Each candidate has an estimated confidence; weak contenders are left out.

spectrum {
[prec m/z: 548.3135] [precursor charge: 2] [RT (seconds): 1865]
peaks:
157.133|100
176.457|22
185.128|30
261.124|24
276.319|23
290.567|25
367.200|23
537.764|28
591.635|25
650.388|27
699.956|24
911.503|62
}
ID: AINFGLIYGK (confidence 90%)
Elemental formula: C53H82N12O13 | Error: +0.0 ppm | Intensity explained: 59% | Backbone bonds with an ion: 3 of 9 | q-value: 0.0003 | Precursor neutral mass: 1094.612 Da | Order not shown by the fragments: A1-I2, N3-F4, G5-I7, Y8-K10
Fragment matches: 157.133 is a(2); 185.128 is b(2); 367.200 is y(3); 650.388 is y(6); 911.503 is y(8)

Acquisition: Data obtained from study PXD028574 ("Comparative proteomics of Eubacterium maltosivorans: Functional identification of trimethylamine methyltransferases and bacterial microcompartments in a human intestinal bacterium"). Organism: Eubacterium maltosivorans. Conditions of this sample: material: cells; medium: basal medium with 2.5 g/L peptone and 2.5 g/L yeast extract; treatment: carnitine; dose: 20 mM; time: late exponential phase. Enzyme used for proteolysis: trypsin. The instrument was Orbitrap Exploris 480, and the fragmentation method was HCD.